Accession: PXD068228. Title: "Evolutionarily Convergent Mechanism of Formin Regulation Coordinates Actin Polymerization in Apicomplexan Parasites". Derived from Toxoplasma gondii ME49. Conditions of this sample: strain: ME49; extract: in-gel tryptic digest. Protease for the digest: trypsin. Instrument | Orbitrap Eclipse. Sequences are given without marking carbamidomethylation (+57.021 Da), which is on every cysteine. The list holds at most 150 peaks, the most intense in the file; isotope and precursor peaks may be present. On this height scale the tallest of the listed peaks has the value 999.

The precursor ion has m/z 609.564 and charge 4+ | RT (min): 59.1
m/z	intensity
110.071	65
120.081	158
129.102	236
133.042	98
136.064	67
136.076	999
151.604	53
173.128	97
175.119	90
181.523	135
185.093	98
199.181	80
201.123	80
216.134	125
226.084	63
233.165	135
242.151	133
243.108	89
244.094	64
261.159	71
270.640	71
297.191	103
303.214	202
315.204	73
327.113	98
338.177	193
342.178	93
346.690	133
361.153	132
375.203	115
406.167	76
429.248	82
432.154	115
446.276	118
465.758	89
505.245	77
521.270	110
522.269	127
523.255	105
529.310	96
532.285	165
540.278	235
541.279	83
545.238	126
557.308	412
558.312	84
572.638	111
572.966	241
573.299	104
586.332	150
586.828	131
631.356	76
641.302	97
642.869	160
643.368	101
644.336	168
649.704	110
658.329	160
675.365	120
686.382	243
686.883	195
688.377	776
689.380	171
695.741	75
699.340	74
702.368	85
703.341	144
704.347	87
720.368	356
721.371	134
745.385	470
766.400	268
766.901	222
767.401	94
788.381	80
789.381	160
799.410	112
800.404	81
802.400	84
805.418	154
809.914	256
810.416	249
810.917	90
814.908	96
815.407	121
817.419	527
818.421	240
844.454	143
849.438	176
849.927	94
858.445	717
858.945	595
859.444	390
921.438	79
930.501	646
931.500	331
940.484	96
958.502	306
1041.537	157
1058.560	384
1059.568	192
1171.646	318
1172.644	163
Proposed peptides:
- SKVNQYPSCSLLQLEGVNDRK - 0.99
PTMs: only the fixed ones
Chemical formula: C103H171N31O35S
Intensity explained: 73%
Bond coverage: 17 of 20
Measured neutral mass: 2434.227 Da
Peak annotations:
303.214  y2 +RK
532.285  y4 +ND
631.356  y5 +V
688.377  y6 +G
930.501  y8 +LE
465.758  y8(2+)
1058.560  y9 +Q
1171.646  y10 +L
586.332  y10(2+)
642.869  y11(2+) +L
686.382  y12(2+) +S
766.400  y13(2+) +C
540.278  y14(3+) +S
858.445  y15(2+) +P
572.638  y15(3+)
216.134  b2 +SK
315.204  b3 +V
429.248  b4 +N
557.308  b5 +Q
720.368  b6 +Y
817.419  b7 +P
809.914  b14(2+)
129.102  y1-18
1041.537  y9-17
521.270  y9-17(2+)
849.438  y15-18(2+)
849.927  y15-17(2+)
297.191  b3-18
270.640  b5-17(2+)
702.368  b6-18
703.341  b6-17
799.410  b7-18
800.404  b7-17
529.310  a5
173.128  internal SL-28
185.093  internal PS
201.123  internal SL
242.151  internal LQ
243.108  internal NQ
342.178  internal VNQ
361.153  internal CSL
432.154  internal PSCS
505.245  internal VNQY
545.238  internal PSCSL
133.042  Imm-C(cam)
136.076  Imm-Y
558.312  b5 isotope
586.828  y10(2+) isotope
643.368  y11(2+) isotope
686.883  y12(2+) isotope
689.380  y6 isotope
704.347  b6-17 isotope
721.371  b6 isotope
766.901  y13(2+) isotope
767.401  y13(2+) 2nd isotope
810.416  b14(2+) isotope
810.917  b14(2+) 2nd isotope
818.421  b7 isotope
858.945  y15(2+) isotope
859.444  y15(2+) 2nd isotope
931.500  y8 isotope
1059.568  y9 isotope
1172.644  y10 isotope